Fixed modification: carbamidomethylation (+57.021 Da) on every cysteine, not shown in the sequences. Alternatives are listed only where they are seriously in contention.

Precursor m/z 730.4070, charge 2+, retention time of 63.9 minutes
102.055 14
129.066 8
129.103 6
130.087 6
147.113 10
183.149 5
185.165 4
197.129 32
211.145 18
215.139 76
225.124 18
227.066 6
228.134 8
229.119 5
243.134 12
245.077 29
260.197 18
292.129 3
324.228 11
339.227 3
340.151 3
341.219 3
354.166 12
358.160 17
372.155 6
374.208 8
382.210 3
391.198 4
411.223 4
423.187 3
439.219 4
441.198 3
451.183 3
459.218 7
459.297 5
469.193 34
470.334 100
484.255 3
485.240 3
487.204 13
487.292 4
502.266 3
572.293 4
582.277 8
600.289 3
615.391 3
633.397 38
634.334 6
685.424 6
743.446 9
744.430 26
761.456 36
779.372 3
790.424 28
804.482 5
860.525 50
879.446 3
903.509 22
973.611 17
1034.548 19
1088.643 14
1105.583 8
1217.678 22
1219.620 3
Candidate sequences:
#1 EIEDLVQYPLIK, probability 0.99
Molecular formula: C68H110N14O21
Monoisotopic mass: 1458.7970 Da
Precursor error: +1.7 ppm
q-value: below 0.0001
Measured neutral mass: 1458.799 Da
Order not shown by the fragments: E1-I2, P9-L10
Fragment matches:
ion	m/z
y4	470.334
a2	215.139
y7	860.525
y5	633.397
y6	761.456
b4-H2O	469.193
int. ED	245.077
y6-NH3	744.430
y10	1217.678
y2	260.197
int. PL	211.145
b2-H2O	225.124
y8	973.611
int. IED	358.160
y9	1088.643
a1	102.055
b4	487.204
b2	243.134
b3-H2O	354.166
int. PLI	324.228
y1	147.113
int. VQ	228.134
int. YPL	374.208
b5-H2O	582.277
int. ED-H2O	227.066
y1-H2O	129.103
y1-NH3	130.087
int. PL-CO	183.149
int. DL	229.119
int. YPLI	487.292
int. VQY	391.198
a5	572.293
b5	600.289
int. LVQ	341.219
int. QY	292.129
int. IED-H2O	340.151
int. QYPL	502.266
Apparently also in the isolation window: LGANAMLGVSMAVAR, 2+, precursor 730.89. Ions: y6 634.334, y8 790.424, y9 903.509, y10 1034.548, y11 1105.583

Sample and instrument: Sample details: organism: Treponema phagedenis; material: cell pellet. The peptides come from proteins digested with trypsin. Acquired on Q Exactive.